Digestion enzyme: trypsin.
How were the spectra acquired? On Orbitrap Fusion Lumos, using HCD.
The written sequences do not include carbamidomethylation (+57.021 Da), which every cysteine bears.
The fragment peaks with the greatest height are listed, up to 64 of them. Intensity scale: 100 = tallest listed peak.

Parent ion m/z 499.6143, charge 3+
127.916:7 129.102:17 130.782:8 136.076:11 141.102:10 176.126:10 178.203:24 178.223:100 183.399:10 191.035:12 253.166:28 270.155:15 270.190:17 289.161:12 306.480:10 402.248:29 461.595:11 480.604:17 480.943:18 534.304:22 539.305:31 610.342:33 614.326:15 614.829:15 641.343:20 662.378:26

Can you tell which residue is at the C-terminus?
R, arginine.

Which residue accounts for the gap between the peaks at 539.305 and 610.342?
The observed gap, 71.037, agrees with the residue mass of alanine (A), 71.037.

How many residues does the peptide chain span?
Peptide length = 11 residues.

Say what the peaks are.
289.161 (y2 +NR); 402.248 (y3 +L); 539.305 (y4 +H); 270.155 (y4++); 610.342 (y5 +A); 614.326 (y9++); 270.190 (b2 +IR); 253.166 (b2-NH3); 614.829 (y9++ M+1)

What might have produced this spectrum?
IRPFMK(gg)AHLNR
Confidence: 0.99